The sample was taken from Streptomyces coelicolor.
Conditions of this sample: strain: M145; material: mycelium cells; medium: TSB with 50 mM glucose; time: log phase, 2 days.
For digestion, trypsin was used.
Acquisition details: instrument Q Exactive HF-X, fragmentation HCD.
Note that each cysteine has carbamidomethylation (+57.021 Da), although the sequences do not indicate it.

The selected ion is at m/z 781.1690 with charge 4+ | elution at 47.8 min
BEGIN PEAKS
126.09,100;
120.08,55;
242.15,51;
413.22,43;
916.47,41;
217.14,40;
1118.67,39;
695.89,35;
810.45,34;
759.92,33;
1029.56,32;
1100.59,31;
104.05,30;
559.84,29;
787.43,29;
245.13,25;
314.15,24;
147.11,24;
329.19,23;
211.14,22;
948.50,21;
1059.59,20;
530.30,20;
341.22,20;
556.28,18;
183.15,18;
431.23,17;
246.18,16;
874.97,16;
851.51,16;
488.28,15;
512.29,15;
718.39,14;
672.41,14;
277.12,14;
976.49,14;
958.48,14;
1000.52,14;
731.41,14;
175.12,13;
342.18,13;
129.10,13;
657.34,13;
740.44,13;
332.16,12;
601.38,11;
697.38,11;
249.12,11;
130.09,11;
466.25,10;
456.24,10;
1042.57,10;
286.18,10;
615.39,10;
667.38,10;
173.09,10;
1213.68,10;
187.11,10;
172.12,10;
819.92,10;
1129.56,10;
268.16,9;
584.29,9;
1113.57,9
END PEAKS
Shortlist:
* MLSVVPLMAGGGLFETGAGGSAPK(+42.01)HVQQLVK (prob. 99%)
Modifications: acetylation on K24
Molecular formula: C139H229N37O40S2
Error: +0.2 ppm
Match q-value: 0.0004
From protein: Isocitrate dehydrogenase [NADP] (idh, Q9KZF3)
Protein positions: 563-593
Measured neutral mass: 3120.647 Da
Stretches of unproven order: M1-L2, P6-L7, M8-G12, G20-A22, P23-K24, H25-V26, Q27-L29
Fragment assignments: 147.11 -> y1+ +K, 246.18 -> y2+ +V, 615.39 -> y5+ +QQL, 851.51 -> y7+ +HV, 1118.67 -> y9+ +PK(+42.01), 559.84 -> y9++, 667.38 -> y12++ +GSA, 695.89 -> y13++ +G, 731.41 -> y14++ +A, 759.92 -> y15++ +G, 810.45 -> y16++ +T, 874.97 -> y17++ +E, 948.50 -> y18++ +F, 245.13 -> b2+ +ML, 332.16 -> b3+ +S, 431.23 -> b4+ +V, 530.30 -> b5+ +V, 740.44 -> b7+ +PL, 1113.57 -> b12+, 129.10 -> y1-H2O+, 130.09 -> y1-NH3+, 314.15 -> b3-H2O+, 413.22 -> b4-H2O+, 512.29 -> b5-H2O+, 217.14 -> a2+, 183.15 -> int(PL-CO), 187.11 -> int(SV), 211.14 -> int(PL), 242.15 -> int(QL), 249.12 -> int(FE-CO), 268.16 -> int(PK(+42.01)), 277.12 -> int(FE), 286.18 -> int(SVV), 341.22 -> int(QLV), 104.05 -> Imm-M, 120.08 -> Imm-F, 126.09 -> Imm-K(ac)-NH3